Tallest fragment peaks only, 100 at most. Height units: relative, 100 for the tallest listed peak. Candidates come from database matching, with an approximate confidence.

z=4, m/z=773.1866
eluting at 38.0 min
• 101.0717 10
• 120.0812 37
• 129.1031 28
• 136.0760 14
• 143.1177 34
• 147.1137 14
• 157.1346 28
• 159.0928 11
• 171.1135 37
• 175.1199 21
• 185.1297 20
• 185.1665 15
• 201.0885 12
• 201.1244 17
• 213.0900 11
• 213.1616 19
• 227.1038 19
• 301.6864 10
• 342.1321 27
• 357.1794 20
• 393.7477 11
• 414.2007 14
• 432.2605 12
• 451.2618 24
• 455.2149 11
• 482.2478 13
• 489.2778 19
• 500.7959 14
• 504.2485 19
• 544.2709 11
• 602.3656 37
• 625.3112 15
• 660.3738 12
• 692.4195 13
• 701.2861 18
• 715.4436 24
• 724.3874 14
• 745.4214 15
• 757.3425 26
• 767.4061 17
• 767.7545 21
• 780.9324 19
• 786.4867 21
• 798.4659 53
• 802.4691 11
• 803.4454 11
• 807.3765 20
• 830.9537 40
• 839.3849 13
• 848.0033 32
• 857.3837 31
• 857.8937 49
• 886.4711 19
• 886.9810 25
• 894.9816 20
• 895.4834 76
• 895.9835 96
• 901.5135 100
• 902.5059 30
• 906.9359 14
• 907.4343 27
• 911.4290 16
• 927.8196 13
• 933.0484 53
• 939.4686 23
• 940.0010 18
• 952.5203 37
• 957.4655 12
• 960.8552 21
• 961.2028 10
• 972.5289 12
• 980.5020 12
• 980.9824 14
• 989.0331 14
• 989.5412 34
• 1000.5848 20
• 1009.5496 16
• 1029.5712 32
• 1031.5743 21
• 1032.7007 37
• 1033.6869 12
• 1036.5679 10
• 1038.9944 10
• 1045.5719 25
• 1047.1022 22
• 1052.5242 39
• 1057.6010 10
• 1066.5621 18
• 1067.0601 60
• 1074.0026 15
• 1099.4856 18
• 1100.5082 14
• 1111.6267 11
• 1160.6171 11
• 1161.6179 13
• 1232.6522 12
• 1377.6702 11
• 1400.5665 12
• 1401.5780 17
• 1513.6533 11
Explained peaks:
175.12	y1 +R
432.26	y3 +EK
489.28	y4 +G
602.37	y5 +I
301.69	y5++
715.44	y6 +I
786.49	y7 +A
393.75	y7++
901.51	y8 +N[Deamidated]
451.26	y8++
1000.58	y9 +V
500.80	y9++
1052.52	b10
989.03	b19++
1045.57	b20++ +L
972.53	b28+++
1036.57	b20-H2O++
101.07	a2
159.09	imm. W
Possible identities:
  GAWLSTHGELPVEKTLTGVLVN[Deamidated]AIIGEKR: probable, 90%
Modified residues: deamidation on N22 | Bonds covered: 10 of 28 | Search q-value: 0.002 | Protein match: sulfate adenylyltransferase (SAMN02745219_03055, A0A1M6L4S9) | Location: 208-236 | Observed mass: 3088.717 Da

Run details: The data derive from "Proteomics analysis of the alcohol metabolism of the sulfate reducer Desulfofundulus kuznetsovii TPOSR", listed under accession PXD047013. Sample origin: Desulfofundulus sp. TPOSR. Sample conditions: strain: TPOSR (DSM 110707); genome: GCF_011393055.1; material: cells; treatment: lactate (20 mM) as electron donor; time: mid-exponential phase. Protease: trypsin. Which instrument and fragmentation? Orbitrap Exploris 480 and HCD.